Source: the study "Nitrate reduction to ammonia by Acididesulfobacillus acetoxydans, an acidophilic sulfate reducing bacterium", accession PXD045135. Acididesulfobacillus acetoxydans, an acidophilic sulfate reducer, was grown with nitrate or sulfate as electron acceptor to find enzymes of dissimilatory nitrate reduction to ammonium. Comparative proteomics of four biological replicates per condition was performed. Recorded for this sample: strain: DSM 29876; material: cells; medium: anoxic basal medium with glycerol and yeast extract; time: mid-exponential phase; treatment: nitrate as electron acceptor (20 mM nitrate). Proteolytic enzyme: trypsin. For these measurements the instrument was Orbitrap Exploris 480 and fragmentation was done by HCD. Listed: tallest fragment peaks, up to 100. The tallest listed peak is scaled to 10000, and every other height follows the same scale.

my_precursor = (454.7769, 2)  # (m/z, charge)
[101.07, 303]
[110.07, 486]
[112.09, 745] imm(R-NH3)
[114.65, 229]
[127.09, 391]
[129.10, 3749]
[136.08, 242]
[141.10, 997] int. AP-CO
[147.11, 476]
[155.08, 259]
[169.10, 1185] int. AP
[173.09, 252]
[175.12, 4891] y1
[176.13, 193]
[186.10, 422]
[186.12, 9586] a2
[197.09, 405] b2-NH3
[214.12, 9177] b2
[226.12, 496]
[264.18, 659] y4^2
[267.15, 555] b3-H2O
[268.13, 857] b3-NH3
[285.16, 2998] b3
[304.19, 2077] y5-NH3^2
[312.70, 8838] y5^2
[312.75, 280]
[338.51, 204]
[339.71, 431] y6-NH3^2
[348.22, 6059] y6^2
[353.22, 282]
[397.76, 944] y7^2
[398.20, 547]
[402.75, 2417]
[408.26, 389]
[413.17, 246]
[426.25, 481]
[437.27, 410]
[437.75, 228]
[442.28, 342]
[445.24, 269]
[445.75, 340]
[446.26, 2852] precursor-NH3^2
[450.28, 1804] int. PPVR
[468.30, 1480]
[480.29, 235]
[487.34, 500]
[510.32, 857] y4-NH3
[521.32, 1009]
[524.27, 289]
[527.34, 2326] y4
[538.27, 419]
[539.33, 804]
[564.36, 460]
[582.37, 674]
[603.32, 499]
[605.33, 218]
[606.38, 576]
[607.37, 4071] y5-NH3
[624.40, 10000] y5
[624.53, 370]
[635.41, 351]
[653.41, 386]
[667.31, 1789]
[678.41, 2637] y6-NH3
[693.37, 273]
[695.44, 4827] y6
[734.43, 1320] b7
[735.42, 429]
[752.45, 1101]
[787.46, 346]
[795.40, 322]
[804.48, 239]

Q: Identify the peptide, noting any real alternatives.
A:
1) NVAPPVRR (0.98)